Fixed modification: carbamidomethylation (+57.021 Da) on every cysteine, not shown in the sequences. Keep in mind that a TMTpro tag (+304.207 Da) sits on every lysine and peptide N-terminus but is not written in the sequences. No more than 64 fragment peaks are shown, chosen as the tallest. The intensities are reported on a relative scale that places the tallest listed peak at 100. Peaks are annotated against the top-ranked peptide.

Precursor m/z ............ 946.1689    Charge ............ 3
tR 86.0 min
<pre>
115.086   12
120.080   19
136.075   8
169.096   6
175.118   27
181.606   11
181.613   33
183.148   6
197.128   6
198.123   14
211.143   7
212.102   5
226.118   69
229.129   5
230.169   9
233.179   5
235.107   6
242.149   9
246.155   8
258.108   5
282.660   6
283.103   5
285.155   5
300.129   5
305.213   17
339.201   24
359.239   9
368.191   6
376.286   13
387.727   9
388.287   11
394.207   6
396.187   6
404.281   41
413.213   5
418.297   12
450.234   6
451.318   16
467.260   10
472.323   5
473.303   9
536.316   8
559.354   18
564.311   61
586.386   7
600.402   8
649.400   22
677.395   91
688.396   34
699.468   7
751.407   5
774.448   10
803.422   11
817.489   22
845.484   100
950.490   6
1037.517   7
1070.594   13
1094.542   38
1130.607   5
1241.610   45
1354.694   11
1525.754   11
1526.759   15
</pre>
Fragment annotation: 175.12 [y1 +R], 246.16 [y2 +A], 359.24 [y3 +L], 472.32 [y4 +L], 559.35 [y5 +S], 688.40 [y6 +E], 803.42 [y7 +D], 950.49 [y8 +F], 1037.52 [y9 +S], 1094.54 [y10 +G], 1241.61 [y11 +F], 1354.69 [y12 +I], 1525.75 [y14 +GN], 404.28 [b1 +V], 564.31 [b2 +C], 677.40 [b3 +L], 774.45 [b4 +P], 845.48 [b5 +A], 1070.59 [b7 +PQ], 229.13 [y2-NH3], 376.29 [a1], 536.32 [a2], 649.40 [a3], 817.49 [a5], 169.10 [internal PA], 183.15 [internal LP-CO], 198.12 [internal PQ-CO], 211.14 [internal LP], 226.12 [internal PQ], 235.11 [internal SF], 242.15 [internal QL], 285.16 [internal GNI], 300.13 [internal QGN], 339.20 [internal PQL], 394.21 [internal PAPQ], 413.21 [internal LQGN], 467.26 [internal PQLQ], 120.08 [immonium F], 305.21 [whole tag], 1526.76 [y14+i]
Match: VCLPAPQLQGNIFGSFDESLLAR
Reliability: near certain
Also possible: n/a
PTMs: only the fixed ones
Calculated monoisotopic mass: 2835.4914 Da
Matched intensity: 80%
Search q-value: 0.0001
Protein match: POU domain, class 4, transcription factor 3 (POU4F3, Q15319)
Protein positions: 34-56
Neutral mass: 2835.485 Da

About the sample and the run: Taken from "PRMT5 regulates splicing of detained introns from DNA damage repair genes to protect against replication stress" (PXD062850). The sample was sourced from Homo sapiens. The sample: material: Merkel cell carcinoma cells. Digested with trypsin. Instrument and fragmentation method: Orbitrap Eclipse, HCD.